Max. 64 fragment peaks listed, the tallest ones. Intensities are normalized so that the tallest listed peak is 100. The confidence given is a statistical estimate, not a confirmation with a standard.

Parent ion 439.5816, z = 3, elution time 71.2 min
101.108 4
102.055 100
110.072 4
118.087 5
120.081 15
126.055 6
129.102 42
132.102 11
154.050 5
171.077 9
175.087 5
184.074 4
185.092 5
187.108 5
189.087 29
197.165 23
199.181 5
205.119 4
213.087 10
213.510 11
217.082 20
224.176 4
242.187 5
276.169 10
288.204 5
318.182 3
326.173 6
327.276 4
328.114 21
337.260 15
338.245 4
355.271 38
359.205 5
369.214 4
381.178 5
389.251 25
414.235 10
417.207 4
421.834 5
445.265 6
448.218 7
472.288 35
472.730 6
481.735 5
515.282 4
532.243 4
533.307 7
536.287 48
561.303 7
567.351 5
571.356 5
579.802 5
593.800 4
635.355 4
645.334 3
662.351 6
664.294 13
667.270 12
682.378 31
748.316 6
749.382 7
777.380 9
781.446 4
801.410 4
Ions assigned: a1 (101.108); y1 (132.102); b2-18 (224.176); b2 (242.187); y2 (288.204); y5^2 (318.182); internal-IPD (326.173); a3 (327.276); internal-PDD (328.114); b3-18 (337.260); b3-17 (338.245); b3 (355.271); y3 (389.251); y4-64 (472.288); y8-18^2 (472.730); y8^2 (481.735); y4 (536.287); b5 (567.351); y5-64 (571.356); y5 (635.355); b6 (682.378); b7 (781.446); y7-64 (801.410)
Sequence: KLIPDDVM[Oxidation]TRL
Est. probability: 0.99
PTMs: oxidation on M8
Chemical formula: C57H101N15O18S
Calculated monoisotopic mass: 1315.7170 Da
Matched intensity: 39%
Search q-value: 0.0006
Protein's organism: Homo sapiens
Measured neutral mass: 1315.723 Da
Order not fixed by the main ion series: K1-L2, P4-D5

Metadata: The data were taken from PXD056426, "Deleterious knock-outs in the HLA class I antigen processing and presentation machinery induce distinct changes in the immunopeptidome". Organism(s): Homo sapiens. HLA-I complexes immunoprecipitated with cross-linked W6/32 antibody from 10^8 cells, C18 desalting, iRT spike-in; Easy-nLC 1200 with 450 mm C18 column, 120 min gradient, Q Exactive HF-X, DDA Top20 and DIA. Recorded for this sample: strain: HAP1; material: cultured cells; extract: HLA class I immunopeptides (W6/32 immunoprecipitation). Protease treatment was omitted before the peptides were measured. Frag. method: HCD.